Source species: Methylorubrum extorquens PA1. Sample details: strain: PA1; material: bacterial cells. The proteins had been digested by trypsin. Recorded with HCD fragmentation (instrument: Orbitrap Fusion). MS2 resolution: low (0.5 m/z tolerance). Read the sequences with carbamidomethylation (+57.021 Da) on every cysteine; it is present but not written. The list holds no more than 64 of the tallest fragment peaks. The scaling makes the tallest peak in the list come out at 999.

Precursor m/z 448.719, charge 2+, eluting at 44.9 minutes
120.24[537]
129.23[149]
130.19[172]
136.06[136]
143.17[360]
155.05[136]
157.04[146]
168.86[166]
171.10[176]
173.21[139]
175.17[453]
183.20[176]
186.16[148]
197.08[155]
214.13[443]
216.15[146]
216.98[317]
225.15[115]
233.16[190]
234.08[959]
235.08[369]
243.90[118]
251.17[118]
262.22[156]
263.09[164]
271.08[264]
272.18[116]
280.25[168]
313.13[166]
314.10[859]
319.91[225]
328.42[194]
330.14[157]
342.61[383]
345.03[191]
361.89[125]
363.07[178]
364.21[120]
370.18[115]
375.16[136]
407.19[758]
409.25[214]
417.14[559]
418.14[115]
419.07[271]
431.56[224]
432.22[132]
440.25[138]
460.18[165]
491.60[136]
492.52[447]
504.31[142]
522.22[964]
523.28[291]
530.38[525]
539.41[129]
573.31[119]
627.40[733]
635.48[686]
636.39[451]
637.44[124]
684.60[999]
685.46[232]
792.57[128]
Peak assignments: y1 (175.17) | y3 (407.19) | y4 (522.22) | y5 (635.48) | b2 (262.22) | b3 (375.16) | y1-18 (157.04) | b5-18 (573.31) | a2 (234.08) | immonium F (120.24) | y4 M+1 (523.28)
Candidate: NFIDTMR
Confidence: probable
Molecular formula: C38H61N11O12S; Calculated monoisotopic mass: 895.4222 Da; Intensity explained: 29%; Cleavages seen: 4 of 6; Protein match: Trehalose-6-phosphate synthase (otsA, A0A1S1P7S5); Position in protein: 200-206; Species: Methylorubrum extorquens